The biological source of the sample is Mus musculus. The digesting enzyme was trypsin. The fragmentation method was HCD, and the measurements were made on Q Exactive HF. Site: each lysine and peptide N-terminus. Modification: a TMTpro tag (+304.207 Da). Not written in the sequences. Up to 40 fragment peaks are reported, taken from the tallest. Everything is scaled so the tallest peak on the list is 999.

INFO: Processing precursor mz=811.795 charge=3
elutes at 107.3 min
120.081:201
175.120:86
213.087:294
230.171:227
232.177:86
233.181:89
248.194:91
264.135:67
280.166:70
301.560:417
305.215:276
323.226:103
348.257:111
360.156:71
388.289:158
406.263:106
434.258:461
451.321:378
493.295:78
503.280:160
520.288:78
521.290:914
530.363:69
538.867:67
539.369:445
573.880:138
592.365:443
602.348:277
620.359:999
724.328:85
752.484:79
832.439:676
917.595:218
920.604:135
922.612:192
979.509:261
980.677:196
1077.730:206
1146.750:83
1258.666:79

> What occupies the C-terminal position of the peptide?
Lysine (K)

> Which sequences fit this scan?
#1 ESVPDFPLS[Phospho]PPKK, probability 0.99

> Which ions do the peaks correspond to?
120.08	Imm-F
213.09	PD internal
305.22	whole tag
360.16	PDF internal
406.26	a1
434.26	b1
451.32	y1
493.30	a2
503.28	b2-H2O
521.29	b2
530.36	PK internal
539.37	y4^2+
573.88	y5-H3PO4^2+
592.37	a3
602.35	b3-H2O
620.36	b3
752.48	y8-H3PO4^2+
832.44	b5
979.51	b6
980.68	y3
1077.73	y4
1146.75	y5-H3PO4
1258.67	b9-H3PO4